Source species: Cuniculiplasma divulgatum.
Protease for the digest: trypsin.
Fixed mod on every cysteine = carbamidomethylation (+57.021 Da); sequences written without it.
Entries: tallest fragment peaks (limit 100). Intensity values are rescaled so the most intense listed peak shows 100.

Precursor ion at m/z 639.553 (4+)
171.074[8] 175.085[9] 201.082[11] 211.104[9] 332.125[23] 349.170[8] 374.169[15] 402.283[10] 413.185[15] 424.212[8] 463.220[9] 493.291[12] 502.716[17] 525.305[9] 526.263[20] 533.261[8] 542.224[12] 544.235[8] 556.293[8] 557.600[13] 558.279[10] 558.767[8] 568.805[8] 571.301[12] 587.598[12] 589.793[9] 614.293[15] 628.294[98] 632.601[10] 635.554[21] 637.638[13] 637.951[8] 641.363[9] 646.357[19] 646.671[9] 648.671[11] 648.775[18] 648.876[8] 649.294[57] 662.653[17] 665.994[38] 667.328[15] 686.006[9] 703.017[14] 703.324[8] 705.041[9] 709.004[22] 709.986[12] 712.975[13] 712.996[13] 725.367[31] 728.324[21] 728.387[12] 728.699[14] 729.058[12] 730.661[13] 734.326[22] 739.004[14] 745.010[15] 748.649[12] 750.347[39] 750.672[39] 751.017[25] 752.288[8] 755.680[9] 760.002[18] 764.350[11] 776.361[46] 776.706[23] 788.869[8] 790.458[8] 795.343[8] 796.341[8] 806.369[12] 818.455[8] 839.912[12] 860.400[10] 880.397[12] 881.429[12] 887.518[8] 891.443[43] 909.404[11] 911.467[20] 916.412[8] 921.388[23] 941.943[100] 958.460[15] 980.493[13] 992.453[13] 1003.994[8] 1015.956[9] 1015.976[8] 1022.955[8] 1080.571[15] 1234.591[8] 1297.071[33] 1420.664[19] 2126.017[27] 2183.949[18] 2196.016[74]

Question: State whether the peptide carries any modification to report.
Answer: The answer is no.

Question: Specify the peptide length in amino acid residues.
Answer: Its length is 22 residues.

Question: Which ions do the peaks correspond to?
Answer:
m/z 211.104: b2-H2O
m/z 402.283: y3
m/z 413.185: b4-H2O
m/z 542.224: b5-H2O
m/z 557.600: y14³⁺
m/z 628.294: y16³⁺
m/z 646.357: y5
m/z 665.994: y17³⁺
m/z 709.004: y18³⁺
m/z 776.361: y20³⁺
m/z 891.443: y8
m/z 941.943: y16²⁺
m/z 980.493: b9-H2O
m/z 1234.591: y11
m/z 1420.664: y12
m/z 2196.016: y19

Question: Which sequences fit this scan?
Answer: EVMAEIPDIHWDDIGGMEDVKR [high]

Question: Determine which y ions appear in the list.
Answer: y3, y5, y8, y11, y12, y14, y16, y17, y18, y19 and y20.

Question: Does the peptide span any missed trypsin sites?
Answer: n = 1; after K21.